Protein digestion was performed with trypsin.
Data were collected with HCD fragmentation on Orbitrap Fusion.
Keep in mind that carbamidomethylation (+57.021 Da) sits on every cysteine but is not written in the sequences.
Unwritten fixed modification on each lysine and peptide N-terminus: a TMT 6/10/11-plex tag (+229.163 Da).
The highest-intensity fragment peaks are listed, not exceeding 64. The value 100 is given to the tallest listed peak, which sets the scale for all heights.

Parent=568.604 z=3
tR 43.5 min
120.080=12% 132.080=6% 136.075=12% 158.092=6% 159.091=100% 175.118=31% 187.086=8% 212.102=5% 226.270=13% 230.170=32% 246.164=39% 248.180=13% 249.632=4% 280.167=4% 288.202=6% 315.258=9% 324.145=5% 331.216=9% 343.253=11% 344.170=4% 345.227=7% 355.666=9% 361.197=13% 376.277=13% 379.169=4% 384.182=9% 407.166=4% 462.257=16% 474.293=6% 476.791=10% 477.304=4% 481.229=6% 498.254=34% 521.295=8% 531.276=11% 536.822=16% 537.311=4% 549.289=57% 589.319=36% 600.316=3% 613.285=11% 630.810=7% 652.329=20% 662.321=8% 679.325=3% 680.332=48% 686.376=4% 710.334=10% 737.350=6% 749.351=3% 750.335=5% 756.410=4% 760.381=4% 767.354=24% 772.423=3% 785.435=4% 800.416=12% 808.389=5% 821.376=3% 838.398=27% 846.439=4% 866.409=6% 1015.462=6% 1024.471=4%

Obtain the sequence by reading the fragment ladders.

Neutral mass 1702.790 Da (precursor m/z 568.604, 3+).

The y ions, taken from the C-terminus, build up from water plus a proton (19.018):
y1 175.118: +156.100 = R
y2 361.197: +186.079 = W
y3 498.254: +137.057 = H
y4 613.285: +115.031 = D
y5 710.334: +97.049 = P
y6 767.354: +57.020 = G
y7 838.398: +71.044 = A
y8 1024.471: +186.073 = W
Step from the last y ion to MH+: 679.33 = residues left unassigned

b ladder, starting at 1.007 for a proton, read from the N-terminus:
b1 331.216: +330.209 = T with the terminal +229.16
b2 462.257: +131.041 = M
b3 549.289: +87.032 = S
b4 680.332: +131.043 = M
b5 866.409: +186.077 = W

Spectrum assigned to TMSMWAGPDHWR (calc. 1702.791 Da).

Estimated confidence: 99%
Matched peaks:
y1-NH3 158.09
immonium W 159.09
y1 175.12
whole tag 230.17
y3 2+ 249.63
internal-HW 324.15
b1 331.22
y2-NH3 344.17
y5 2+ 355.67
y2 361.20
y6 2+ 384.18
internal-GPDH 407.17
b2 462.26
y3-NH3 481.23
y3 498.25
a3 521.30
b3-H2O 531.28
b3 549.29
y4 613.29
b4-H2O 662.32
b4 680.33
y5 710.33
y6-H2O 749.35
y6-NH3 750.34
y6 767.35
y7-NH3 821.38
y7 838.40
b5 866.41
y8 1024.47